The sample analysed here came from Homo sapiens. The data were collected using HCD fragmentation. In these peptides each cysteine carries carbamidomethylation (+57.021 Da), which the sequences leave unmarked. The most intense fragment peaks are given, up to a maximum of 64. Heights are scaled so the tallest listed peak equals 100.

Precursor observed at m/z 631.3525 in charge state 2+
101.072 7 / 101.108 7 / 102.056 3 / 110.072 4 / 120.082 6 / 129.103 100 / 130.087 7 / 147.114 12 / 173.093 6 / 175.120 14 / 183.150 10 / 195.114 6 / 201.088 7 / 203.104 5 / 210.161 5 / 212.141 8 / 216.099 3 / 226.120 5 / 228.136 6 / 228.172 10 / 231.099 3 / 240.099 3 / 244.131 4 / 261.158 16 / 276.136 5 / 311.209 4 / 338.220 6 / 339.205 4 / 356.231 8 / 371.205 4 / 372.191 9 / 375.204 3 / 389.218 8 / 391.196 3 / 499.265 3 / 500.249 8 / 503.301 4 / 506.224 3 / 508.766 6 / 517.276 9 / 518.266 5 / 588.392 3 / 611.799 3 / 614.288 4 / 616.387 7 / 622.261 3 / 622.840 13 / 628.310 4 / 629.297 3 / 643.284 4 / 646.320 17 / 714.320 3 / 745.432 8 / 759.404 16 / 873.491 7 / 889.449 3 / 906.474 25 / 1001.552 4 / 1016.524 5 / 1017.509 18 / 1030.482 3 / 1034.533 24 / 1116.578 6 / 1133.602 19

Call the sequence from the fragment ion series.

The 2+ precursor at m/z 631.3525 corresponds to a neutral mass of 1260.690 Da.

Reading from the C-terminal end, the y series starts at water plus a proton (19.018):
y1 147.114: +128.096 = K
y2 261.158: +114.044 = N
y3 389.218: +128.060 = Q
y4 517.276: +128.058 = Q
y5 646.320: +129.044 = E
y6 759.404: +113.084 = L/I
y7 906.474: +147.070 = F
y8 1034.533: +128.059 = Q
y9 1133.602: +99.069 = V
Step from the final y ion to the whole peptide (MH+): 128.10 = K

b-ion ladder, read starting at the N-terminus, from a single proton (1.007):
b2 228.172: +227.165 = possibly K + V (order not shown)
b3 356.231: +128.059 = Q
b4 503.301: +147.070 = F
b5 616.387: +113.086 = L/I
b6 745.432: +129.045 = E
b7 873.491: +128.059 = Q
b8 1001.552: +128.061 = Q
Last b -> MH+ - H2O (whole peptide): 242.14 = possibly E + L/I, or K + N (order not shown)

With a calculated mass of 1260.683 Da, KVQFLEQQNK is the matched peptide. Caveat: nothing in these steps tells L from I.

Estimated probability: 0.99
Marked peaks: 147.11 y1, 261.16 y2, 389.22 y3, 517.28 y4, 646.32 y5, 759.40 y6, 906.47 y7, 1034.53 y8, 1133.60 y9, 228.17 b2, 356.23 b3, 503.30 b4, 616.39 b5, 745.43 b6, 873.49 b7, 1001.55 b8, 129.10 y1-H2O, 130.09 y1-NH3, 244.13 y2-NH3, 371.21 y3-H2O, 372.19 y3-NH3, 499.27 y4-H2O, 500.25 y4-NH3, 628.31 y5-H2O, 629.30 y5-NH3, 889.45 y7-NH3, 1016.52 y8-H2O, 1017.51 y8-NH3, 508.77 y8-H2O 2+, 1116.58 y9-NH3, 210.16 b2-H2O, 338.22 b3-H2O, 339.21 b3-NH3, 101.11 a1, 588.39 a5, 622.84 precursor-NH3 2+, 228.14 VQ internal, 276.14 QF internal, 375.20 VQF internal, 518.27 QFLE internal, 101.07 immonium Q, 102.06 immonium E, 120.08 immonium F